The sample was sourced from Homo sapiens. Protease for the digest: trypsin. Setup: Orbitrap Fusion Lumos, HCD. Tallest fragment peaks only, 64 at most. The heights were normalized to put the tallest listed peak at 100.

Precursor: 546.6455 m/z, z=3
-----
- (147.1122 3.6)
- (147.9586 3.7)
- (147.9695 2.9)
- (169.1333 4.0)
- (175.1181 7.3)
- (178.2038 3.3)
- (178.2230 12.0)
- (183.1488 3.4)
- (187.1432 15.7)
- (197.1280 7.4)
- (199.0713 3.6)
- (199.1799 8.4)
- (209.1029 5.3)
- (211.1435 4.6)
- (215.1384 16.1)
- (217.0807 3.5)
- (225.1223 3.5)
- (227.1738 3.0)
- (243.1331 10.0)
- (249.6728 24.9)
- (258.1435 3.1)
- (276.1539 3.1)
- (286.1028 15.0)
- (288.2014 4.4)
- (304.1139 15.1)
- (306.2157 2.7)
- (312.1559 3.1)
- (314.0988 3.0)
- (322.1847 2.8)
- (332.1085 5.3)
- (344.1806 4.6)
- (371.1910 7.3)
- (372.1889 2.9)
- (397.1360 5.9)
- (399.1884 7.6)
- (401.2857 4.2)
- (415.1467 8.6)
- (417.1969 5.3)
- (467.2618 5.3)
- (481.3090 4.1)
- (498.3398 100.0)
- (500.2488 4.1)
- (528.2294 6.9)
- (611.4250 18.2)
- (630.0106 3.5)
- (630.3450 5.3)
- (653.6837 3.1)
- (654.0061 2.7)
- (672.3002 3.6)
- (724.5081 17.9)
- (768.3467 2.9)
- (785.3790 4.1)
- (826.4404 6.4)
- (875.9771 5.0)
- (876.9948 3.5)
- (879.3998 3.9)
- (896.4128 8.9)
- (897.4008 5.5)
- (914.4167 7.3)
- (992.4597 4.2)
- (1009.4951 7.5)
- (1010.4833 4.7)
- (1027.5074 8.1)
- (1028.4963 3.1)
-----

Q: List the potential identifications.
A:
- ELK(+114.04)ENGELLPILR, firm

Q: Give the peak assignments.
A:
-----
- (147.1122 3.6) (n/a)
- (147.9586 3.7) (n/a)
- (147.9695 2.9) (n/a)
- (169.1333 4.0) (n/a)
- (175.1181 7.3) (y(1))
- (178.2038 3.3) (n/a)
- (178.2230 12.0) (n/a)
- (183.1488 3.4) (LP-CO internal)
- (187.1432 15.7) (n/a)
- (197.1280 7.4) (n/a)
- (199.0713 3.6) (n/a)
- (199.1799 8.4) (LL-CO internal)
- (209.1029 5.3) (n/a)
- (211.1435 4.6) (LP internal)
- (215.1384 16.1) (a(2))
- (217.0807 3.5) (n/a)
- (225.1223 3.5) (b(2)-H2O)
- (227.1738 3.0) (LL internal)
- (243.1331 10.0) (b(2))
- (249.6728 24.9) (y(4)++)
- (258.1435 3.1) (n/a)
- (276.1539 3.1) (n/a)
- (286.1028 15.0) (n/a)
- (288.2014 4.4) (y(2))
- (304.1139 15.1) (n/a)
- (306.2157 2.7) (y(5)++)
- (312.1559 3.1) (n/a)
- (314.0988 3.0) (n/a)
- (322.1847 2.8) (n/a)
- (332.1085 5.3) (n/a)
- (344.1806 4.6) (n/a)
- (371.1910 7.3) (n/a)
- (372.1889 2.9) (K(+114.04)E internal)
- (397.1360 5.9) (n/a)
- (399.1884 7.6) (n/a)
- (401.2857 4.2) (y(3))
- (415.1467 8.6) (n/a)
- (417.1969 5.3) (n/a)
- (467.2618 5.3) (b(3)-H2O)
- (481.3090 4.1) (y(4)-NH3)
- (498.3398 100.0) (y(4))
- (500.2488 4.1) (n/a)
- (528.2294 6.9) (n/a)
- (611.4250 18.2) (y(5))
- (630.0106 3.5) (n/a)
- (630.3450 5.3) (n/a)
- (653.6837 3.1) (n/a)
- (654.0061 2.7) (n/a)
- (672.3002 3.6) (n/a)
- (724.5081 17.9) (y(6))
- (768.3467 2.9) (b(6)-NH3)
- (785.3790 4.1) (b(6))
- (826.4404 6.4) (n/a)
- (875.9771 5.0) (n/a)
- (876.9948 3.5) (n/a)
- (879.3998 3.9) (n/a)
- (896.4128 8.9) (b(7)-H2O)
- (897.4008 5.5) (b(7)-NH3)
- (914.4167 7.3) (b(7))
- (992.4597 4.2) (n/a)
- (1009.4951 7.5) (b(8)-H2O)
- (1010.4833 4.7) (b(8)-NH3)
- (1027.5074 8.1) (b(8))
- (1028.4963 3.1) (n/a)
-----